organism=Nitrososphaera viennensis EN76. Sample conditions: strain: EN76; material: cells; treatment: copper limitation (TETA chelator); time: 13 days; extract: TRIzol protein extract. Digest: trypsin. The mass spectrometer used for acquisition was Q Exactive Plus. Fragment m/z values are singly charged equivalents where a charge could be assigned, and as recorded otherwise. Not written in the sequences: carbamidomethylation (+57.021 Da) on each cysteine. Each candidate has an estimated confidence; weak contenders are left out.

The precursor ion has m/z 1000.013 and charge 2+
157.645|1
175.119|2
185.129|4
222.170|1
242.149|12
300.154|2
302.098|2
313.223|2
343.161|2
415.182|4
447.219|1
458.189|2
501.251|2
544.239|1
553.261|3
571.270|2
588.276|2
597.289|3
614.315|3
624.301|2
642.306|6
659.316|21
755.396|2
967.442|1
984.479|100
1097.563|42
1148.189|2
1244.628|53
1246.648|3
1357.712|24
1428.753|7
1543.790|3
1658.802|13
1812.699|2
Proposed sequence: LAGVDDALFLPLDASYYR 0.99
PTMs: none
Calculated monoisotopic mass: 1998.0098 Da
Intensity explained: 95%
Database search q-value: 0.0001
Protein's organism: Nitrososphaera viennensis
Neutral mass: 1998.011 Da
Order not fixed by the main ion series: L1-A2, P11-D13
Peak labels:
175.119,y1
501.251,y3
588.276,y4
659.316,y5
984.479,y8
1097.563,y9
1244.628,y10
1357.712,y11
1428.753,y12
1543.790,y13
1658.802,y14
185.129,b2
242.149,b3
571.270,b6
642.306,b7
755.396,b8
967.442,y8-NH3
614.315,y10-NH3(2+)
553.261,b6-H2O
624.301,b7-H2O
300.154,internal-DAL
302.098,internal-DDA
343.161,internal-AGVD
415.182,internal-DDAL